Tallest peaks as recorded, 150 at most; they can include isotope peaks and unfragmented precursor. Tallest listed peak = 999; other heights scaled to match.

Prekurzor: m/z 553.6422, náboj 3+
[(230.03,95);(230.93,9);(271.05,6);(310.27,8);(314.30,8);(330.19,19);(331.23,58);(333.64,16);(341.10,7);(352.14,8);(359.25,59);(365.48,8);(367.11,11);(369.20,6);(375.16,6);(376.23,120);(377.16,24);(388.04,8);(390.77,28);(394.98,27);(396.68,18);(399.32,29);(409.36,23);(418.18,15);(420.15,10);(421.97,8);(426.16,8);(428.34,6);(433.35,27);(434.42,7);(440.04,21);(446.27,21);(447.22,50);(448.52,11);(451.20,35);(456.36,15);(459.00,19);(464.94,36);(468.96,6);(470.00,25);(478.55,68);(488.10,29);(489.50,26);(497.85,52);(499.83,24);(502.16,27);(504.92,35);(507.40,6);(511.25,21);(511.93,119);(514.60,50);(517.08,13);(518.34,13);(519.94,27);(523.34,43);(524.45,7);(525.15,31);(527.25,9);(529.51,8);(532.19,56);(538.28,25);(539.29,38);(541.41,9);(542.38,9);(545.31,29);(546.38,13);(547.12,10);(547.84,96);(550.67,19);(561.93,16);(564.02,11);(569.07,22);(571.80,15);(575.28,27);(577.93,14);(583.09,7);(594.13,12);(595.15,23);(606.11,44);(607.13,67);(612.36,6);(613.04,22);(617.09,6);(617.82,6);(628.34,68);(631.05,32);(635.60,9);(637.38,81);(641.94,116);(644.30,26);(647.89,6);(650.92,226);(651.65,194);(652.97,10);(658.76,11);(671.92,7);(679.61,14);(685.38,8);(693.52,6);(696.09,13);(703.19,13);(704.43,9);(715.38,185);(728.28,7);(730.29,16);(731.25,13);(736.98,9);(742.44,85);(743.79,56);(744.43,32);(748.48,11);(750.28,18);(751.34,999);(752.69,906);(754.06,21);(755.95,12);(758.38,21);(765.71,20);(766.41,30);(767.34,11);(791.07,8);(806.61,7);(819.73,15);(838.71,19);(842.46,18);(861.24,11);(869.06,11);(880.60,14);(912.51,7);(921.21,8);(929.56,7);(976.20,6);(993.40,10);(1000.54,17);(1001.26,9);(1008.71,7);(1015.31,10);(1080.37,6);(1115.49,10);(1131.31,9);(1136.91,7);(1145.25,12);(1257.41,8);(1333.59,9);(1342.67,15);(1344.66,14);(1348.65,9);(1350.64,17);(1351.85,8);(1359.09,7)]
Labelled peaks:
mz,ion
376.23,y(1)+
523.34,y(2)+
637.38,y(3)+
451.20,y(5)++
650.92,y(9)++
446.27,b(2)+
545.31,b(3)+
644.30,b(4)+
758.38,b(5)+
511.93,b(7)++
641.94,y(9)-H2O++
331.23,a(1)+
547.84,precursor-H2O+++
377.16,y(1)+ iso1
524.45,y(2)+ iso1
546.38,b(3)+ iso1
Candidate: [TMT6plex]-ESVVNLENFK[TMT6plex] with a sodium ion in place of a proton (+21.982 Da); the site is not settled (confidence 0.90)
Precursor neutral mass: 1657.905 Da

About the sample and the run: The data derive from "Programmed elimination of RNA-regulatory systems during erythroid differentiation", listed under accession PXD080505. The study covers Homo sapiens and Mus musculus. Conditions of this sample: material: sorted blood reticulocytes; method: TMT multiplexed, SPS-MS3 with FAIMS; fraction: BPRP fraction 06. Proteolysis: trypsin. The method of fragmentation was CID. Fragment masses are of low resolution, good to about 0.5 m/z.